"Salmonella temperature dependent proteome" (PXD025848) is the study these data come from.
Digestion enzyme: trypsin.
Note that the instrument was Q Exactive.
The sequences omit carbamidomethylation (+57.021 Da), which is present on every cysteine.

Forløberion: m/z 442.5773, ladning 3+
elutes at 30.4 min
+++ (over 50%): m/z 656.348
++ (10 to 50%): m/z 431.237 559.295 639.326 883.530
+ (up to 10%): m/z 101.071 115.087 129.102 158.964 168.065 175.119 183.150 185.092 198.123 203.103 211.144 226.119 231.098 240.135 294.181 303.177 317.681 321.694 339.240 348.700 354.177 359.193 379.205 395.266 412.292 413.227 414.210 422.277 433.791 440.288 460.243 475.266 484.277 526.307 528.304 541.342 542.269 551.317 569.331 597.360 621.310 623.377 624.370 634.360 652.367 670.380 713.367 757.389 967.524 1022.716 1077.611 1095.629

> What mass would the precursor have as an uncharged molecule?
Using (m/z − 1.00728) × 3, the mass is 1324.710 Da.

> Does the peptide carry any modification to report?
None.

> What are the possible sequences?
TEKPLTPQQQR
How sure: very high, 99%

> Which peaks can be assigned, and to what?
{"656.35": "y5", "431.24": "y3", "559.30": "y4", "639.33": "y5-NH3", "203.10": "a2", "670.38": "b6", "652.37": "b6-H2O", "542.27": "y4-NH3", "440.29": "KPLT internal", "1095.63": "y9", "231.10": "b2", "226.12": "PQ internal", "1077.61": "y9-H2O", "303.18": "y2", "569.33": "b5", "175.12": "y1", "757.39": "y6", "967.52": "y8", "551.32": "b5-H2O", "183.15": "PL-CO internal", "414.21": "y3-NH3", "413.23": "y3-H2O", "211.14": "PL internal", "339.24": "KPL internal", "354.18": "PQQ internal", "475.27": "y8-H2O++", "379.21": "y6++", "198.12": "PQ-CO internal", "359.19": "b3", "101.07": "immonium Q"}

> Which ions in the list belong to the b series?
b2, b3, b5 and b6.

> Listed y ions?
y1, y2, y3, y4, y5, y6, y8 and y9.